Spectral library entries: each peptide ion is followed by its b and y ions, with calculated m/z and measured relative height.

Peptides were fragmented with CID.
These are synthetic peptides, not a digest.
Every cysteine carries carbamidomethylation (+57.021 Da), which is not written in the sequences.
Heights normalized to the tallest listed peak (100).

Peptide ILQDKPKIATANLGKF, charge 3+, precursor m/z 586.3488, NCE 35
```text
166.0863; 1.1 (y1),
227.1754; 11.6 (b2),
294.1812; 2.6 (y2),
325.1870; 0.2 (y6++),
351.2027; 3.9 (y3),
355.2340; 4.0 (b3),
375.7109; 0.4 (y7++),
411.2294; 0.6 (y8++),
412.2554; 2.8 (b7++),
464.2867; 2.8 (y4),
467.7715; 2.8 (y9++),
468.7975; 9.3 (b8++),
470.2609; 6.2 (b4),
504.3160; 3.6 (b9++),
531.8190; 9.1 (y10++),
578.3297; 5.5 (y5),
580.3453; 12.3 (y11++),
598.3559; 2.6 (b5),
644.3928; 21.0 (y12++),
647.3799; 5.0 (b12++),
649.3668; 8.8 (y6),
695.4086; 5.6 (b6),
701.9062; 26.7 (y13++),
703.9219; 10.1 (b13++),
732.4327; 20.1 (b14++),
750.4145; 16.9 (y7),
765.9355; 100.0 (y14++),
796.4802; 44.5 (b15++),
821.4516; 14.9 (y8),
822.4776; 38.6 (y15++),
823.5036; 11.5 (b7),
934.5356; 4.7 (y9),
936.5877; 2.2 (b8),
1007.6248; 0.7 (b9),
1062.6306; 0.5 (y10),
1108.6725; 0.3 (b10),
1159.6833; 1.7 (y11),
1179.7096; 0.1 (b11),
1287.7783; 0.1 (y12),
1293.7526; 0.2 (b12),
1406.8365; 0.1 (b13),
1463.8580; 0.3 (b14)
```

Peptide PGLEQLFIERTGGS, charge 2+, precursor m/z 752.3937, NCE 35
```text
220.0928; 0.1 (y3),
268.1656; 6.7 (b3),
321.1405; 1.5 (y4),
360.1878; 0.2 (y7++),
397.2082; 22.7 (b4),
477.2416; 25.9 (y5),
490.2640; 2.3 (y9++),
525.2667; 14.2 (b5),
554.2933; 0.4 (y10++),
592.3271; 14.8 (b10++),
606.2842; 43.0 (y6),
618.8146; 0.6 (y11++),
638.3508; 21.7 (b6),
642.8510; 16.0 (b11++),
671.3617; 4.7 (b12++),
675.3566; 0.8 (y12++),
699.8724; 9.2 (b13++),
719.3682; 48.6 (y7),
785.4192; 15.6 (b7),
866.4366; 100.0 (y8),
898.5033; 15.3 (b8),
979.5208; 45.7 (y9),
1027.5459; 11.7 (b9),
1107.5793; 31.9 (y10),
1183.6470; 7.8 (b10),
1236.6219; 14.9 (y11),
1284.6947; 0.9 (b11),
1341.7162; 0.2 (b12),
1349.7059; 4.0 (y12),
1398.7375; 0.1 (b13),
1406.7274; 4.8 (y13)
```

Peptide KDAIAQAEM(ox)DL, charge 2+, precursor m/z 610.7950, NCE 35
```text
244.1292; 17.8 (b2),
247.1288; 15.3 (y2),
250.1474; 0.1 (b5++),
314.1767; 0.4 (b6++),
315.1663; 7.8 (b3),
394.1642; 26.6 (y3),
414.2165; 0.4 (b8++),
428.2504; 76.8 (b4),
487.7342; 13.2 (b9++),
499.2875; 57.5 (b5),
523.2068; 31.6 (y4),
545.2477; 75.0 (b10++),
594.2440; 91.2 (y5),
627.3461; 78.5 (b6),
698.3832; 56.8 (b7),
722.3026; 46.6 (y6),
793.3397; 100.0 (y7),
827.4258; 38.0 (b8),
906.4237; 10.1 (y8),
974.4612; 43.2 (b9),
977.4608; 3.9 (y9),
1089.4882; 11.1 (b10),
1092.4878; 2.1 (y10)
```

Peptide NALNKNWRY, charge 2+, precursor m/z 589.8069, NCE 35
```text
182.0812; 4.2 (y1),
186.0873; 10.3 (b2),
271.1583; 3.1 (b5++),
299.1714; 31.2 (b3),
328.1797; 13.0 (b6++),
338.1823; 13.1 (y2),
383.7034; 5.4 (y5++),
413.2143; 7.2 (b4),
421.2194; 0.7 (b7++),
440.7249; 25.4 (y6++),
497.2669; 65.1 (y7++),
499.2700; 64.7 (b8++),
524.2616; 43.0 (y3),
532.7855; 47.2 (y8++),
541.3093; 4.6 (b5),
638.3045; 83.5 (y4),
655.3522; 7.0 (b6),
766.3995; 45.3 (y5),
841.4315; 4.2 (b7),
880.4424; 100.0 (y6),
993.5265; 21.9 (y7),
997.5327; 3.2 (b8),
1064.5636; 0.4 (y8)
```

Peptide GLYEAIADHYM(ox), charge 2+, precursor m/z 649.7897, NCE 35
```text
329.1166; 32.9 (y2),
334.1761; 14.8 (b3),
383.1654; 0.3 (y6++),
463.2187; 19.8 (b4),
466.1755; 72.0 (y3),
483.2053; 0.9 (y8++),
485.7351; 3.3 (b9++),
534.2559; 64.0 (b5),
564.7369; 100.0 (y9++),
567.2667; 7.7 (b10++),
581.2025; 98.5 (y4),
621.2790; 1.6 (y10++),
647.3399; 0.1 (b6),
652.2396; 4.1 (y5),
718.3770; 58.4 (b7),
765.3236; 97.0 (y6),
833.4039; 22.4 (b8),
836.3607; 74.3 (y7),
965.4033; 35.5 (y8),
970.4629; 30.7 (b9),
1128.4667; 10.5 (y9),
1133.5262; 41.7 (b10)
```